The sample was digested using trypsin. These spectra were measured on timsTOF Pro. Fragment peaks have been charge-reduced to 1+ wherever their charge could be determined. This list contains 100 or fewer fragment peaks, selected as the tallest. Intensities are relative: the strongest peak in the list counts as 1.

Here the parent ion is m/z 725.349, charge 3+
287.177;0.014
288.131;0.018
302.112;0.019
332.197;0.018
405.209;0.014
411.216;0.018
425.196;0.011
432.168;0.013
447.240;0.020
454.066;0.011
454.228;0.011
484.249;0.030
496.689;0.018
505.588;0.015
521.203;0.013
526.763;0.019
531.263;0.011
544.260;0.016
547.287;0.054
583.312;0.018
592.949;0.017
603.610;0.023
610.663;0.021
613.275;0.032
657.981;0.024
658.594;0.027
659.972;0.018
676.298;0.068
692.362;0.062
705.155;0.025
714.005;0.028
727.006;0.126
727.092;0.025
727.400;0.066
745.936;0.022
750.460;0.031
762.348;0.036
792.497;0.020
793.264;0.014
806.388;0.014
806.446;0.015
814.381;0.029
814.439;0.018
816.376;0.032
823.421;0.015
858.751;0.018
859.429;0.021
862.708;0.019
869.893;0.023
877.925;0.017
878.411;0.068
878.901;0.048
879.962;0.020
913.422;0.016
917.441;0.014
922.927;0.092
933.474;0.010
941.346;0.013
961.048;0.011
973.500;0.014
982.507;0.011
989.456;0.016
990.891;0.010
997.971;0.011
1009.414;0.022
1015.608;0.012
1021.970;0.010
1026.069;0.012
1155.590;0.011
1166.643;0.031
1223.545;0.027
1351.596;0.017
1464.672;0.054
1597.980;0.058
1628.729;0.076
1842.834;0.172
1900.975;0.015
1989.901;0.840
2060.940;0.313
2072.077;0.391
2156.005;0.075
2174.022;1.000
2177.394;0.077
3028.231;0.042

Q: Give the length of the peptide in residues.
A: 17 residues long.

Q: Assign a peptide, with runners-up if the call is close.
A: IAFSQYLQK[hydroxyisobutyryl]C[Carbamidomethyl]SYDEHAK
Posterior probability: 0.90

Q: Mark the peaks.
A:
y4	484.249
y6	762.348
y7++	425.196
y8	1009.414
y9	1223.545
y10	1351.596
y10++	676.298
y11	1464.672
y12++	814.381
y13++	878.411
y14	1842.834
y15	1989.901
y16	2060.940
b3	332.197
b5	547.287
b7	823.421
b9++	583.312
y8-NH3++	496.689
y13-NH3++	869.893
y14-NH3++	913.422
y16-H2O++	1021.970
b8-H2O	933.474
precursor	2174.022

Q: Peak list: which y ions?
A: y4, y6, y7, y8, y9, y10, y11, y12, y13, y14, y15 and y16.

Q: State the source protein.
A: Albumin (Alb, P07724), residues 49 to 65.

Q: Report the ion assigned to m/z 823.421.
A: The signal at m/z 823.421 corresponds to b7, namely the first 7 residues (IAFSQYL), charge 1+.